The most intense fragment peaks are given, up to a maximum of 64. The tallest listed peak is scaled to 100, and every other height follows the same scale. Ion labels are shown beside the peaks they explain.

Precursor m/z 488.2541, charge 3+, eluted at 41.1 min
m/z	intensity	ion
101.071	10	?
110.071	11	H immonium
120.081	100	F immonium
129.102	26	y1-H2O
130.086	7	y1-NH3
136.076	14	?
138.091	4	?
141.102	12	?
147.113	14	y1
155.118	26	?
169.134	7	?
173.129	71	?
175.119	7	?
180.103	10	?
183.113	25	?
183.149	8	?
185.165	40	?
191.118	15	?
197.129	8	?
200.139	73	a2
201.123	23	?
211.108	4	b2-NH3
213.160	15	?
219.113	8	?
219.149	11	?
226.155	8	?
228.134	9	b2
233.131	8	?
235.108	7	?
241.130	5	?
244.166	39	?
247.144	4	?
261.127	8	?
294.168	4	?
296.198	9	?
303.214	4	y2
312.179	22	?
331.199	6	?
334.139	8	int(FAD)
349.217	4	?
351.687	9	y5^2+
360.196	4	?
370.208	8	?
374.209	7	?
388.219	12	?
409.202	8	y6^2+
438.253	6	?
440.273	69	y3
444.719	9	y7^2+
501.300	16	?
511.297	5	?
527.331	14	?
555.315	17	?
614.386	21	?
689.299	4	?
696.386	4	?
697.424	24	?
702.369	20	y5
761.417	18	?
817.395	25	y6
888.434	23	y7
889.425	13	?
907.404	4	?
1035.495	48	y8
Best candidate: NLTVFADFDHRK
Chance of being right: 0.99
Alternative assignments: none
PTMs: none | Formula: C66H99N19O19 | Calculated mass: 1461.7365 Da | Matched intensity: 43% | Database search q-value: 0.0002 | Observed mass: 1461.740 Da
Likely co-fragmented peptide: VLM[+15.9949]ILGSPK [z=2] - b2 213.160, y2 244.166, y3 331.199, b3 360.196, y4 388.219, y5 501.300, y6 614.386

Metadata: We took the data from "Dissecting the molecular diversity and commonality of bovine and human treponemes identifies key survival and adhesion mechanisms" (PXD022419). Conditions of this sample: organism: Treponema pedis; material: cell pellet. The enzyme used for digestion was trypsin. Recorded on Q Exactive.